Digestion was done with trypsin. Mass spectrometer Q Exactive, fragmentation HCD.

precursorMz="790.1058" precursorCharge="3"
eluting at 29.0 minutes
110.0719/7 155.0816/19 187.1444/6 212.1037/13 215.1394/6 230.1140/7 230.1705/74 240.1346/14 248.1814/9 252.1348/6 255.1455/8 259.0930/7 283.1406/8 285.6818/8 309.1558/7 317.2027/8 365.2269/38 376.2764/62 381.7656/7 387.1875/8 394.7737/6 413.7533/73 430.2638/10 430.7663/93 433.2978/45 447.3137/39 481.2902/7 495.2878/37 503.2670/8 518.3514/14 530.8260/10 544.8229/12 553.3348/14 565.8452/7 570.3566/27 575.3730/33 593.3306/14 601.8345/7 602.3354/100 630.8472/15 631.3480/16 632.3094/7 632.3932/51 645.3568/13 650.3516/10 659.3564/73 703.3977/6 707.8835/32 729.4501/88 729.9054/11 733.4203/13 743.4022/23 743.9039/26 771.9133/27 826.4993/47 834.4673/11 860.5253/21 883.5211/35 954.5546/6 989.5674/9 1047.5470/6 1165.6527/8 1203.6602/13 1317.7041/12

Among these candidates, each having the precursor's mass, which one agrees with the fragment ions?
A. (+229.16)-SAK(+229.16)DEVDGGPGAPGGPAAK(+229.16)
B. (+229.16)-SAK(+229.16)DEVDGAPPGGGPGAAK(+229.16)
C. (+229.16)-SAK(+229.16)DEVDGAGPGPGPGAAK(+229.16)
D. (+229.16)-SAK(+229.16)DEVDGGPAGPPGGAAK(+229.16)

(+229.16)-SAK(+229.16)DEVDGGPAGPPGGAAK(+229.16), candidate D. Compare the matched b and y ions: 22 for A, 16 for B, 21 for C and 26 for D.

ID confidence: 99%
Assigned peaks:
internal-GP: 155.0816
internal-GGP: 212.1037
intact tag: 230.1705
internal-GPP: 252.1348
internal-GGPA: 283.1406
internal-GPPG: 309.1558
b1: 317.2027
y6(2+): 365.2269
y1: 376.2764
y7(2+): 413.7533
b4(2+): 430.7663
y2: 447.3137
b5(2+): 495.2878
y3: 518.3514
b6(2+): 544.8229
y4: 575.3730
b7-H2O(2+): 593.3306
b7(2+): 602.3354
b8(2+): 630.8472
b8(2+) isotope: 631.3480
y5: 632.3932
b9-H2O(2+): 650.3516
b9(2+): 659.3564
b10(2+): 707.8835
y6: 729.4501
b11(2+): 743.4022
b11(2+) isotope: 743.9039
b12(2+): 771.9133
y7: 826.4993
b4: 860.5253
y8: 883.5211
y9: 954.5546
b5: 989.5674
y12: 1165.6527
b7: 1203.6602
b9: 1317.7041